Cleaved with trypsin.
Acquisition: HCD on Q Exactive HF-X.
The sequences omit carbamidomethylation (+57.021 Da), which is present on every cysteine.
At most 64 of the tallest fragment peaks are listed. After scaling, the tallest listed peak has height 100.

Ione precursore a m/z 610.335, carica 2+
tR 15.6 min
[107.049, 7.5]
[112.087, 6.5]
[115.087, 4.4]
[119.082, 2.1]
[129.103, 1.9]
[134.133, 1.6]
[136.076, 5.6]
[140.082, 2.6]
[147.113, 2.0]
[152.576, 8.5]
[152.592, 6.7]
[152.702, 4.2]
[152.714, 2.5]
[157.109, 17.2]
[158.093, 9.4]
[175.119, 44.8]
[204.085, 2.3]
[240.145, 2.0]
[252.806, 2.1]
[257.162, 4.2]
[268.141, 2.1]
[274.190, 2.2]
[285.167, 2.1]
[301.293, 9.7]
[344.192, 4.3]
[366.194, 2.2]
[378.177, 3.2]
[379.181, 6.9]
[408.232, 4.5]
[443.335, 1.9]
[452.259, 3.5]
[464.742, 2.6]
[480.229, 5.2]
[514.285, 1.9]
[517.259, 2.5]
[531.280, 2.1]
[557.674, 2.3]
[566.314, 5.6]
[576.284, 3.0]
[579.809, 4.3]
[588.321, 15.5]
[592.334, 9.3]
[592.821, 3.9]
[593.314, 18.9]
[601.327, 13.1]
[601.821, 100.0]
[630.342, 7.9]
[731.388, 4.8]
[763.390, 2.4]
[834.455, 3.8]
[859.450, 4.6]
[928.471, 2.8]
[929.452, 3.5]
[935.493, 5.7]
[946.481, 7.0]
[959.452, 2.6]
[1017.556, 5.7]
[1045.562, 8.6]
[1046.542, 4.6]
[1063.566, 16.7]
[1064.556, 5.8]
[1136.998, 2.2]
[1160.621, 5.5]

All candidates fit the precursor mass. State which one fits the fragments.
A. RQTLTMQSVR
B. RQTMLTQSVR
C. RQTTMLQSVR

The answer is B. Matched b and y fragment ions: 11 for A, 13 for B and 11 for C.

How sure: very strong, 99%
Fragment matches:
112.087  imm. R-NH3
157.109  y1-H2O
158.093  y1-NH3
175.119  y1
257.162  y2-NH3
268.141  b2-NH3
274.190  y2
285.167  b2
344.192  y3-NH3
366.194  b6 2+
464.742  b8-H2O 2+
517.259  b4
601.327  precursor-H2O 2+
601.821  precursor-NH3 2+
630.342  b5
731.388  b6
834.455  y7
859.450  b7
928.471  b8-H2O
929.452  b8-NH3
935.493  y8
946.481  b8
1017.556  a9
1045.562  b9
1046.542  y9-NH3
1063.566  y9